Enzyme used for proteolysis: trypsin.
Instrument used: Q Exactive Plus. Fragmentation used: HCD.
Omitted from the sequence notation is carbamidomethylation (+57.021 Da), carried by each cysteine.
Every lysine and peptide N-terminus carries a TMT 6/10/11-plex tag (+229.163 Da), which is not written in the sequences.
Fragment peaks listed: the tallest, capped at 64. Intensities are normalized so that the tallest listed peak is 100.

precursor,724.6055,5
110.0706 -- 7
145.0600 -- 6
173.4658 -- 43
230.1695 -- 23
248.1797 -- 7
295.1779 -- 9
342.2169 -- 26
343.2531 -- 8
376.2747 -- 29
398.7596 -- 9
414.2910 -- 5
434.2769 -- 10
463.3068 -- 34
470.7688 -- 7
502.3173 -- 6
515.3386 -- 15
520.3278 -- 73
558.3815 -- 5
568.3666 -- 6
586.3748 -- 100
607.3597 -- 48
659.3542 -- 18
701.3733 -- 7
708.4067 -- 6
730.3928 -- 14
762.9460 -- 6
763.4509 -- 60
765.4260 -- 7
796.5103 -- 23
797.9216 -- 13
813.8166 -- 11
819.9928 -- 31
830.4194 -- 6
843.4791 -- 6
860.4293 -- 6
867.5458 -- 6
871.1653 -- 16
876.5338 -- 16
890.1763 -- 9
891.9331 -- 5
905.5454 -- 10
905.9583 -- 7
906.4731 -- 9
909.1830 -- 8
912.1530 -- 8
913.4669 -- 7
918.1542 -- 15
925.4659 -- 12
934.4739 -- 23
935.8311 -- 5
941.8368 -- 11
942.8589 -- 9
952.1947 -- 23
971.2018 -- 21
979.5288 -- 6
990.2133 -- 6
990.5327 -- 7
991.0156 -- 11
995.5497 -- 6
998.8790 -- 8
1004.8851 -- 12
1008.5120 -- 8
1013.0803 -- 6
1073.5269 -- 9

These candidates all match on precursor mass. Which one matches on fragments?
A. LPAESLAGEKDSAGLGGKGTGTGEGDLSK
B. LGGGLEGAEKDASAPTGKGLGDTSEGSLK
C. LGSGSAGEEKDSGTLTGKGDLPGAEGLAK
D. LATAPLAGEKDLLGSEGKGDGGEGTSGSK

D; LATAPLAGEKDLLGSEGKGDGGEGTSGSK. Matched b and y ion counts: 3 for A, 2 for B, 2 for C and 31 for D.

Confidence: 0.99
Ions assigned:
y1	376.2747
y2	463.3068
y3	520.3278
y4	607.3597
y5	708.4067
y6	765.4260
y9	1008.5120
y13²⁺	797.9216
y15²⁺	905.9583
y16²⁺	934.4739
y17²⁺	991.0156
y22³⁺	918.1542
y23³⁺	941.8368
y24³⁺	979.5288
b1	343.2531
b2	414.2910
b3	515.3386
b4	586.3748
b6	796.5103
b7	867.5458
b11²⁺	763.4509
b12²⁺	819.9928
b13²⁺	876.5338
b16²⁺	1013.0803
b18³⁺	813.8166
b20³⁺	871.1653
b21³⁺	890.1763
b22³⁺	909.1830
b23³⁺	952.1947
b24³⁺	971.2018
b25³⁺	1004.8851
y3-H2O	502.3173
y4-H2O²⁺	295.1779
y16-H2O²⁺	925.4659
b4-H2O	568.3666
a4	558.3815
internal GS	145.0600
internal GEKD	659.3542
intact tag	230.1695